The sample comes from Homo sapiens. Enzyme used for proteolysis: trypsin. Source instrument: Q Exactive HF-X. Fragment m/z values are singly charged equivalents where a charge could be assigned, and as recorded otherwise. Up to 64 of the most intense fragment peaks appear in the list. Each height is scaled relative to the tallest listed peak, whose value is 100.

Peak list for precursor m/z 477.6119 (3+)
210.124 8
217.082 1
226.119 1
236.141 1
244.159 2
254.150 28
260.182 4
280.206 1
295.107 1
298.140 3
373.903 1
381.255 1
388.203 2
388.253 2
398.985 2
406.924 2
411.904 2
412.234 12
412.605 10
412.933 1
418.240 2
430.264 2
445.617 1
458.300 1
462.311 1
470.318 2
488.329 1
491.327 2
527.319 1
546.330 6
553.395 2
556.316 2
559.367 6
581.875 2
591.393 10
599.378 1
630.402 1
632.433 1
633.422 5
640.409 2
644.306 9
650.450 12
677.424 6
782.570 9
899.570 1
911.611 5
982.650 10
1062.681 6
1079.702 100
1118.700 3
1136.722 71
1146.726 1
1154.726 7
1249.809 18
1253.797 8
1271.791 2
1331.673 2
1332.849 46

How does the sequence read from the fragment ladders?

The precursor ion at m/z 477.6119 carries charge 3+, so its neutral mass is 1429.814 Da.

We read the y series from the C-terminus, starting from water plus a proton (19.018):
y? 553.395: +534.377 = an unread stretch
y? 650.450: +97.055 = P
y? 782.570: +132.120 = K(+4.03)
y? 911.611: +129.041 = E
y? 982.650: +71.039 = A
y? 1079.702: +97.052 = P
y? 1136.722: +57.020 = G
y? 1249.809: +113.087 = L/I
Subtracting the last y ion from MH+: 181.01 = T(+79.97)

Partial sequence: T[Phospho]LGPAEK[Label:2H(4)]P[534.377]. Any L could be I.

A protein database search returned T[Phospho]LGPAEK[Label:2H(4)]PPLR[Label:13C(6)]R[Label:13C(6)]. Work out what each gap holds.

Gap 534.377 -> PLR[Label:13C(6)]R[Label:13C(6)] (534.379)
The whole peptide comes to 1429.815 Da, against 1429.814 measured.

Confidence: 0.99
Identified fragments: 226.12 -> int. GPA; 254.15 -> b3-H3PO4; 295.11 -> b2; 298.14 -> int. PAE; 430.26 -> int. PAEK[Label:2H(4)]; 470.32 -> int. PPLR[Label:13C(6)]; 527.32 -> int. PAEK[Label:2H(4)]P; 553.40 -> y4; 633.42 -> y5-NH3; 650.45 -> y5; 782.57 -> y6; 911.61 -> y7; 982.65 -> y8; 1062.68 -> y9-NH3; 1079.70 -> y9; 1136.72 -> y10; 1249.81 -> y11